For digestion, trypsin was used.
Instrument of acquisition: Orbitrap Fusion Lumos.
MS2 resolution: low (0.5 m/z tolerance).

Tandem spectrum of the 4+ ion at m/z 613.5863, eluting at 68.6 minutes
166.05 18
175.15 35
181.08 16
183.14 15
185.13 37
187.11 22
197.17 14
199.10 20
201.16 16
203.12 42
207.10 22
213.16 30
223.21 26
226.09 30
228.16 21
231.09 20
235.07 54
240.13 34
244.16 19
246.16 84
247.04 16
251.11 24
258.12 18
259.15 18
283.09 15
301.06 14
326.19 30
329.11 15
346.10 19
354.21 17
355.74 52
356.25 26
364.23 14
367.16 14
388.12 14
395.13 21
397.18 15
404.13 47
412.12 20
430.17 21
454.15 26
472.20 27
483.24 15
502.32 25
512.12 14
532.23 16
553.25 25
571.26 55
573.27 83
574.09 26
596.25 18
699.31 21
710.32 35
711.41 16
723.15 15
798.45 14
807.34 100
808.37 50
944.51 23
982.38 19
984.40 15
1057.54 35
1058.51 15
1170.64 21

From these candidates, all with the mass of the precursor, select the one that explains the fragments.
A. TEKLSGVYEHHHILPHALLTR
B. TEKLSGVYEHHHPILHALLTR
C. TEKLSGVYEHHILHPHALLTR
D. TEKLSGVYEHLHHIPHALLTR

Option: C; peptide: TEKLSGVYEHHILHPHALLTR.

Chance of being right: 0.99
Ion assignments: 175.15 -> y1, 203.12 -> a2, 231.09 -> b2, 258.12 -> y2-H2O, 355.74 -> y6^2+, 404.13 -> y7^2+, 454.15 -> b4-H2O, 472.20 -> b4, 502.32 -> y4, 573.27 -> y5, 574.09 -> y5 isotope, 710.32 -> y6, 711.41 -> y6 isotope, 723.15 -> y12^2+, 807.34 -> y7, 808.37 -> y7 isotope, 944.51 -> y8, 1057.54 -> y9, 1058.51 -> y9 isotope, 1170.64 -> y10